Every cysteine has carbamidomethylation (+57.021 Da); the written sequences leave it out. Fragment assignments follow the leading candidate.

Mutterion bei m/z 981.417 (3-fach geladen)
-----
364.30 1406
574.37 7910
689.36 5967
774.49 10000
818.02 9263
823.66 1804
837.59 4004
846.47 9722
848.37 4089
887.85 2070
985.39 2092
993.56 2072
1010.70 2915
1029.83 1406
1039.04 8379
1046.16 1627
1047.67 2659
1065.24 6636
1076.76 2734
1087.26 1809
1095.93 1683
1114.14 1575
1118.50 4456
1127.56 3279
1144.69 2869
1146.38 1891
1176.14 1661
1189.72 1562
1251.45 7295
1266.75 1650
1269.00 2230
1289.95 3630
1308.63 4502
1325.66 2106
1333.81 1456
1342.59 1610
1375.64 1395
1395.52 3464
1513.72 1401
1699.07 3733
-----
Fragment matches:
- y3, 364.30
- y5, 574.37
- y6, 689.36
- y9, 1076.76
- y10, 1189.72
- y13^2+, 774.49
- y14^2+, 818.02
- y15^2+, 846.47
- y18^2+, 1010.70
- y19^2+, 1039.04
- y20^2+, 1095.93
- y24^2+, 1342.59
- b10, 1065.24
- b11, 1251.45
- b12, 1308.63
- b13, 1395.52
- b20^2+, 1127.56
- b23^2+, 1289.95
- y15-H2O^2+, 837.59
- y24-H2O^2+, 1333.81
- b7-H2O, 848.37
- b20-H2O^2+, 1118.50
- b21-H2O^2+, 1176.14
Match: [+43.0058]-SQCCSSLGAAWGSPCTLCQVDPICGK
Certainty: 85%
Chemical formula: C118H188N36O42S5
Theoretical neutral mass: 2941.2285 Da
Backbone bonds with an ion: 13 of 25
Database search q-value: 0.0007
Organism: Homo sapiens
Observed mass: 2941.229 Da

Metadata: Taxon: Homo sapiens. The sample: material: ovary; clinical group: healthy; extract: ECM-enriched fraction. Peptides were generated by digestion with trypsin. Spectrometer: Q Exactive. MS2 resolution: low (0.5 m/z tolerance).